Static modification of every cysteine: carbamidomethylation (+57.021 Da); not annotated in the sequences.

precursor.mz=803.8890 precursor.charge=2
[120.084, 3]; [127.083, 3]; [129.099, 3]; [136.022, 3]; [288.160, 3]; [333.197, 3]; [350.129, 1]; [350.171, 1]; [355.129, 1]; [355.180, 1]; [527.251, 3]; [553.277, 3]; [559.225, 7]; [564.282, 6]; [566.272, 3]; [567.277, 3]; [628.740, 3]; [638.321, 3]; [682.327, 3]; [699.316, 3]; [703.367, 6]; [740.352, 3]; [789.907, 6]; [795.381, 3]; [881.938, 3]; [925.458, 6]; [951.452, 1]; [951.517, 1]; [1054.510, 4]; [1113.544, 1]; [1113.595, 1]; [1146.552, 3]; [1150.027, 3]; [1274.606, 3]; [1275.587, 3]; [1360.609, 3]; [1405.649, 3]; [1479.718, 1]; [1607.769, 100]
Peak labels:
- y2 +WK, 333.20
- y4 +GY, 553.28
- b6, 682.33
- b8 +KD, 925.46
- b9 +E, 1054.51
- b11 +GY, 1274.61
- precursor-NH3(2+), 795.38
Top hit: AMFGFKKDEGYWK
Probability correct: 90%
Competing matches: none
Modifications: none; Molecular formula: C77H107N17O19S; Theoretical neutral mass: 1605.7650 Da; Matched intensity: 12%; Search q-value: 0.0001; Order not shown by the fragments: A1-K6, K7-D8, G10-Y11, W12-K13

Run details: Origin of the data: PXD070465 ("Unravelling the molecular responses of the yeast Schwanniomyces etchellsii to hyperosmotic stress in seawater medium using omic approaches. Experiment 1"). Experimental condition: organism: Schwanniomyces etchellsii; strain: CECT 11406; material: yeast cells. Proteins were digested with trypsin. Measurements were performed with TripleTOF 6600+ as the instrument.